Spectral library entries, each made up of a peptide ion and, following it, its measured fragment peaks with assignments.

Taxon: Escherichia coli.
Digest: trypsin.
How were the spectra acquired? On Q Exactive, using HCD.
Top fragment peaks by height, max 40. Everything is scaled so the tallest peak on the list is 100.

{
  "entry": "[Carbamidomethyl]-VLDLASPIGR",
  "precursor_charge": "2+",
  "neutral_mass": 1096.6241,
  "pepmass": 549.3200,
  "Mz": [84.044, 84.081, 86.097, 96.297, 110.071, 120.081, 129.102, 133.043, 136.076, 143.118, 158.092, 159.092, 169.170, 175.119, 183.149, 197.165, 201.123, 211.144, 225.159, 229.118, 232.140, 242.186, 244.166, 270.181, 288.202, 304.162, 340.186, 382.245, 385.208, 425.250, 442.277, 512.281, 529.308, 569.263, 600.345, 682.347, 713.429, 811.432, 828.456, 941.543],
  "intensity": [1, 18, 28, 3, 8, 5, 100, 4, 5, 2, 2, 10, 2, 8, 3, 4, 5, 2, 2, 2, 2, 36, 1, 5, 2, 2, 4, 2, 11, 4, 6, 2, 8, 4, 12, 2, 13, 2, 22, 5],
  "ion": ["", "", "imm L/I", "", "", "", "a1", "", "", "", "y1-NH3", "", "", "y1", "internal PI-CO", "", "internal LD-CO", "internal PI", "", "internal LD", "y2", "a2", "", "b2", "", "", "", "", "b3", "y4-NH3", "y4", "y5-NH3", "y5", "", "y6", "", "y7", "y8-NH3", "y8", "y9"]
}
Assignment confidence: 0.90